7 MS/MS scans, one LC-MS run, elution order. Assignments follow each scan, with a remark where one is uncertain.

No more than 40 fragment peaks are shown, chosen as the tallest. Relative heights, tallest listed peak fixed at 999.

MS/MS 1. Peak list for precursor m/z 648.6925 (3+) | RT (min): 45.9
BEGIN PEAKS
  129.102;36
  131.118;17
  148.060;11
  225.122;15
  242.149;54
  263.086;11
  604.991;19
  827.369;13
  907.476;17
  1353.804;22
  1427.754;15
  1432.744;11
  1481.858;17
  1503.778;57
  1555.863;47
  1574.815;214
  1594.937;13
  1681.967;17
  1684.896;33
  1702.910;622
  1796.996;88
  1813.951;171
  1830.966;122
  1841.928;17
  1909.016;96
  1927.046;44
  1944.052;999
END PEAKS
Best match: IQKAAIQALRKMELSDE, confident
Formula: C83H146N24O27S | Precursor error: +2.4 ppm | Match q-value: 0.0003 | Precursor neutral mass: 1943.056 Da
Annotated peaks:
precursor 1944.052
y15 1702.910
y14 1574.815
y16-NH3 1813.951
y16 1830.966
b16 1796.996
y13 1503.778
b2 242.149
y15-H2O 1684.896
b13 1481.858
y16-NH3++ 907.476
b15 1681.967
b2-NH3 225.122
b14 1594.937
y2 263.086
y1 148.060
y12 1432.744

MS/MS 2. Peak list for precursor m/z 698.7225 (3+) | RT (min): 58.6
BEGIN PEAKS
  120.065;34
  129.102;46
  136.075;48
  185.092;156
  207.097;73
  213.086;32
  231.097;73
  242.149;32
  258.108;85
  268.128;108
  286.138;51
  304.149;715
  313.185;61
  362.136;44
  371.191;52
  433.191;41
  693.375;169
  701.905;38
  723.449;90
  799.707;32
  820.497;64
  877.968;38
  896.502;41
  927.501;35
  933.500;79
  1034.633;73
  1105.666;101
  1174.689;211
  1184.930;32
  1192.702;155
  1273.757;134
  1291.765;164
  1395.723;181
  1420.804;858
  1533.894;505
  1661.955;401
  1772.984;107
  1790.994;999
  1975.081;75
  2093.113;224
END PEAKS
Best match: DKLRPIPITASVEIQEPST, confident
Formula: C92H156N24O31 | Precursor error: +4.2 ppm | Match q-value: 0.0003 | Precursor neutral mass: 2093.146 Da
Annotated peaks:
b16 1790.994
b13 1420.804
y3 304.149
b14 1533.894
b15 1661.955
b11-H2O 1174.689
b12 1291.765
int. PS 185.092
b11 1192.702
b12-H2O 1273.757
b16-H2O 1772.984
b10 1105.666
b6 723.449
int. QE 258.108
b18 1975.081
b9 1034.633
y2 207.097
b7 820.497
int. EIQ 371.191
y3-H2O 286.138
y4 433.191
b13-H2O++ 701.905
y1 120.065
int. IQ 242.149

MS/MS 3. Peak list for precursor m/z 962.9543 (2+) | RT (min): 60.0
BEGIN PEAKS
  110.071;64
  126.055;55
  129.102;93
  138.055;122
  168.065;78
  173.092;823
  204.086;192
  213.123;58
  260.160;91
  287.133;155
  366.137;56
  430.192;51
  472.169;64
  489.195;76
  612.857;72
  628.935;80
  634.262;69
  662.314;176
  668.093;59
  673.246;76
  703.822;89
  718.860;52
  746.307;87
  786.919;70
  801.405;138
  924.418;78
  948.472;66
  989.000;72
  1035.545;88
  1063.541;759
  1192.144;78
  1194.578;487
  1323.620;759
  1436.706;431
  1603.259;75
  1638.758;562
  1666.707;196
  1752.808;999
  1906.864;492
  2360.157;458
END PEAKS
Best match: SVESRELYVMEISDNPG, fairly confident
Formula: C81H129N21O31S | Precursor error: +2.9 ppm | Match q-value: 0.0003 | Precursor neutral mass: 1923.894 Da
Annotated peaks:
b15 1752.808
y2 173.092
b11 1323.620
b9 1063.541
b14 1638.758
b10 1194.578
b12 1436.706
b11++ 662.314
y3 287.133
b7 801.405
a9 1035.545
y5 489.195
y5-NH3 472.169
b12++ 718.860
int. ISDN 430.192

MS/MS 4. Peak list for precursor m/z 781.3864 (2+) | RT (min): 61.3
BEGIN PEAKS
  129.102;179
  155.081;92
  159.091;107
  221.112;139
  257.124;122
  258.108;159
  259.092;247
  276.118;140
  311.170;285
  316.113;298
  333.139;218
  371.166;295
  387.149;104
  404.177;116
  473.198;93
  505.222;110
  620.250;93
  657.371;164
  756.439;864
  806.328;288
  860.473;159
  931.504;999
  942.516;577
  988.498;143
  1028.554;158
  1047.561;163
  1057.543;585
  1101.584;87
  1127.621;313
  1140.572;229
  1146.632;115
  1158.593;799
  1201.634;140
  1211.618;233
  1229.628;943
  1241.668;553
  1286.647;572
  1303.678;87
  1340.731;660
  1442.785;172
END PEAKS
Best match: GPIKFNVWDTAGQE, confident
Formula: C71H104N18O22 | Precursor error: +0.6 ppm | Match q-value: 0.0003 | Precursor neutral mass: 1560.758 Da
Annotated peaks:
b11 1229.628
b7 756.439
b10 1158.593
b9 1057.543
b8 942.516
b12 1286.647
y3-NH3 316.113
y7 806.328
y2-NH3 259.092
b11-H2O 1211.618
b10-H2O 1140.572
y3 333.139
b6 657.371
y2-H2O 258.108
a11 1201.634
y2 276.118
int. AGQ 257.124
y4 404.177
y5 505.222
Imm-W 159.091
y4-NH3 387.149
y6 620.250
b2 155.081
Apparently also in the isolation window: KPGMVVTFAPVNVTT [z=2] - y2 221.112, b8 860.473, b9 931.504, b10 1028.554, b11 1127.621, b12 1241.668, b13 1340.731

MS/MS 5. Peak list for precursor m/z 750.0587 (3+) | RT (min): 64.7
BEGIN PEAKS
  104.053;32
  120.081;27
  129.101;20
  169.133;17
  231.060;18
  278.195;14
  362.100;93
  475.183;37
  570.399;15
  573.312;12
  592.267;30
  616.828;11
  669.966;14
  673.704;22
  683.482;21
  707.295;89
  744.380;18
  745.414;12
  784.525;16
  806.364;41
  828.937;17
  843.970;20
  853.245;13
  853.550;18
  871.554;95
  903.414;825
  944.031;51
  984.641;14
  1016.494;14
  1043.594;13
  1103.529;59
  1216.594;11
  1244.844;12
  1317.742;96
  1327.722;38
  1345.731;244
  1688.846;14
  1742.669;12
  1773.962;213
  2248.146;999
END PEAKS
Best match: DDMISTLKKISIPVDTSNRD, confident
Formula: C94H162N26O35S | Precursor error: +5.6 ppm | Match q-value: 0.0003 | Precursor neutral mass: 2247.154 Da
Annotated peaks:
precursor 2248.146
y8 903.414
b12 1345.731
y16 1773.962
a12 1317.742
b3 362.100
y6 707.295
y10 1103.529
y17++ 944.031
y7 806.364
b12-H2O 1327.722
b4 475.183
Imm-M 104.053
y5 592.267
y15++ 843.970
b2 231.060
precursor-NH3+++ 744.380
b15++ 828.937
y9 1016.494
b10++ 573.312
b11++ 616.828

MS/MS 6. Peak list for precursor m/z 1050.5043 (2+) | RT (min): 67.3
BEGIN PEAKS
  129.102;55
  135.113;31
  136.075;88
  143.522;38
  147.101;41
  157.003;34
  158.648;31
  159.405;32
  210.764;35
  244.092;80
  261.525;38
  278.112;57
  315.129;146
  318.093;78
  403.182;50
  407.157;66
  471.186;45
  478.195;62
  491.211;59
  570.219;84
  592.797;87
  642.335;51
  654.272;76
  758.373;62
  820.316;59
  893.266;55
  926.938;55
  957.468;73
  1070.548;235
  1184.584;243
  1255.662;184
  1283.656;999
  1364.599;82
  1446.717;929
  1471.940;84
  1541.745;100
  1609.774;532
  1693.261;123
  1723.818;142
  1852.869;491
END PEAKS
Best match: DSDLQLERINVYYNEATG, confident
Formula: C90H138N24O34 | Precursor error: +6.3 ppm | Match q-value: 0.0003 | Precursor neutral mass: 2098.994 Da
Annotated peaks:
b11 1283.656
b12 1446.717
b13 1609.774
b15 1852.869
b10 1184.584
b9 1070.548
a11 1255.662
int. NEA 315.129
b14 1723.818
y13 1541.745
Imm-Y 136.075
b10++ 592.797
int. YYNE 570.219
int. NE 244.092
b3 318.093
y6 654.272
b8 957.468
int. YNE 407.157
int. YNEA 478.195
y5 491.211
int. YN 278.112
b15++ 926.938
b11++ 642.335

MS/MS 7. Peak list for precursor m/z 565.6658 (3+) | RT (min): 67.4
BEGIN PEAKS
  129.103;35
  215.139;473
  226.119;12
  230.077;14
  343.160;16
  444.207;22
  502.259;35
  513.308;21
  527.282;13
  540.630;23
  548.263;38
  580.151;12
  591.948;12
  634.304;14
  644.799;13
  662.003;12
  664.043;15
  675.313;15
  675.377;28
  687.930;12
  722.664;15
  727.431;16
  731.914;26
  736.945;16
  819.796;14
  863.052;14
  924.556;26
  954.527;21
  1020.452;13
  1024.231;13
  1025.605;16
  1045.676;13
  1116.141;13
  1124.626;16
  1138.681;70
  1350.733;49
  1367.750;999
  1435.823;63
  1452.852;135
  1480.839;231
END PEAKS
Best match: DKGILRQITINDLPV, tentative or DKGILRQITLNDLPV, tentative
Precursor neutral mass: 1693.976 Da
Annotated peaks (first sequence):
b12 1367.750
y2 215.139
b13 1480.839
a13 1452.852
b10 1138.681
b12-NH3 1350.733
b12-H2O++ 675.377
b13-H2O++ 731.914
b8 924.556
int. TIND 444.207
b9++ 513.308
int. IND 343.160
b9 1025.605
int. ND 230.077
b2-H2O 226.119

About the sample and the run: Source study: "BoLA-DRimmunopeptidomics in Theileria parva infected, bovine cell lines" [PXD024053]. Organism of origin: Bos taurus. Cell lysis, BoLA-I depletion then BoLA-DR immunoaffinity capture (ILA-21), acid elution, RP-HPLC fractionation with odd/even pooling; nanoLC-MS/MS on PepMap C18, HCD top20 on Orbitrap Fusion Lumos or Q Exactive HF-X. Digestion protocol: none (no protease).